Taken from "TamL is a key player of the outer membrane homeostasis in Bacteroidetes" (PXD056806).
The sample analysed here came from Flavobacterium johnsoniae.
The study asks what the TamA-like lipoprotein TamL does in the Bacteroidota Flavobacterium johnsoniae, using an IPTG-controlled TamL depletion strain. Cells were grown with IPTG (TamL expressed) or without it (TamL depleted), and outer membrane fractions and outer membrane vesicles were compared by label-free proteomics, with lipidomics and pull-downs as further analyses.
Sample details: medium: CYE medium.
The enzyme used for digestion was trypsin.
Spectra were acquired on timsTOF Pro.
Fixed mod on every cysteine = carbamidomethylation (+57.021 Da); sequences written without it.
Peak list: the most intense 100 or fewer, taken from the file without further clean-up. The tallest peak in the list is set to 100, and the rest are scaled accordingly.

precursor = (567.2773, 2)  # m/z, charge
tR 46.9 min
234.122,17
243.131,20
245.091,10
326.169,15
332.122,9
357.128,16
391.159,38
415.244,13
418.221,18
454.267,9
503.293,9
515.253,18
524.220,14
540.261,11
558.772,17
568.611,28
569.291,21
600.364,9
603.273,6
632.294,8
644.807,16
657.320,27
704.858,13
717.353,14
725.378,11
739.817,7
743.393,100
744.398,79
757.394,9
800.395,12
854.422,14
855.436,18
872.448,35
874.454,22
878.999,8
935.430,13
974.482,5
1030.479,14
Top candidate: NFEPIDVDGK
Confidence in the match: 60%
Precursor neutral mass: 1132.540 Da
Peak assignments: {"234.122": "a2", "245.091": "b2-NH3", "326.169": "internal PID", "391.159": "b3", "515.253": "y5-H2O", "558.772": "precursor-NH3^2", "725.378": "y7-H2O", "743.393": "y7", "744.398": "y7 iso1", "854.422": "y8-H2O", "872.448": "y8"}